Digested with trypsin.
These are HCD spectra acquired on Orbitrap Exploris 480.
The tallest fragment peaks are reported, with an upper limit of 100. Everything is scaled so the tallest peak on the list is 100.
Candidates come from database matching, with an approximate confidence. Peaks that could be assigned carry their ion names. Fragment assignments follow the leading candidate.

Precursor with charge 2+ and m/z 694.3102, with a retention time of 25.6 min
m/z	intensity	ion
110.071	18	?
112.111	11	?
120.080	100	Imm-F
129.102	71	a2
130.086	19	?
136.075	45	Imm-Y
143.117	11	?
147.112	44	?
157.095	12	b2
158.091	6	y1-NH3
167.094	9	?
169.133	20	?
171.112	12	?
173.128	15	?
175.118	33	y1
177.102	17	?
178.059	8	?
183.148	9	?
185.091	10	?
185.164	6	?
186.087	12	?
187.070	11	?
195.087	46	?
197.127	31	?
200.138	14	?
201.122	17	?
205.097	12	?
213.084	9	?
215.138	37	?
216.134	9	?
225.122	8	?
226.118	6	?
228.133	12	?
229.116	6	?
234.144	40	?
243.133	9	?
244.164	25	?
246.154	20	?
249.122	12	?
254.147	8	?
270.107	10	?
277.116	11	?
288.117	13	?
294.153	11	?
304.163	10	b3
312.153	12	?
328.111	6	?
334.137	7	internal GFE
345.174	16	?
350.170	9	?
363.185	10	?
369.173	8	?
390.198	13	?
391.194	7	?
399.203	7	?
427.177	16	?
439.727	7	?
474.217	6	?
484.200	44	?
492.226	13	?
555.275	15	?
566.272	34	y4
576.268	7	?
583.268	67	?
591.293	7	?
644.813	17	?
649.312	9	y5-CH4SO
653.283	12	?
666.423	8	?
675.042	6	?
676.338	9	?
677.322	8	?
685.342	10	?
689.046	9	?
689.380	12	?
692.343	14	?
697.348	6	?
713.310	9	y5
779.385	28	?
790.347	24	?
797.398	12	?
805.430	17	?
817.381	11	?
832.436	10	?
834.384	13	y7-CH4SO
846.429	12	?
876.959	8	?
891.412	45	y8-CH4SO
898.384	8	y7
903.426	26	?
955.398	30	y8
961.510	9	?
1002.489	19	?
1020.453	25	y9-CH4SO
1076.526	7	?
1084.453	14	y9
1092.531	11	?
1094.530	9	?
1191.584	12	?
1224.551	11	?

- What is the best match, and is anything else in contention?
  VGFEGGQM(ox)PMYR, probability 98%

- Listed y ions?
  y1, y4, y5, y7, y8 and y9.